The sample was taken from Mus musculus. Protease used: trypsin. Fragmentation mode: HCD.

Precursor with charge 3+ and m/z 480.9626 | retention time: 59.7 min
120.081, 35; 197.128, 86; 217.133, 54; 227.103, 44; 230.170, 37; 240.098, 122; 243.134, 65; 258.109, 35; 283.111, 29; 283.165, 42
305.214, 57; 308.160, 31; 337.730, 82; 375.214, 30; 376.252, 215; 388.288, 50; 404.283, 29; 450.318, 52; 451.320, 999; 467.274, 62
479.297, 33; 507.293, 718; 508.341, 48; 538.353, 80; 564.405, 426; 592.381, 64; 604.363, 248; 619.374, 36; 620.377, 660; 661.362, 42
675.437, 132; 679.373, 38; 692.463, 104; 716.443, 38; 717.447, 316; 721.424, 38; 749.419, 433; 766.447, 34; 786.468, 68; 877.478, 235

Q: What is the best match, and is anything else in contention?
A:
  (+304.21)-AMLEQLK(+304.21) [confident, 99%]

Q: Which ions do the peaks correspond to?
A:
451.320  y1
564.405  y2
692.463  y3
376.252  b1
507.293  b2
620.377  b3
749.419  b4
877.478  b5
675.437  y3-NH3
479.297  a2
592.381  a3
721.424  a4
240.098  internal EQ-H2O
243.134  internal LE
258.109  internal EQ
305.214  cleaved tag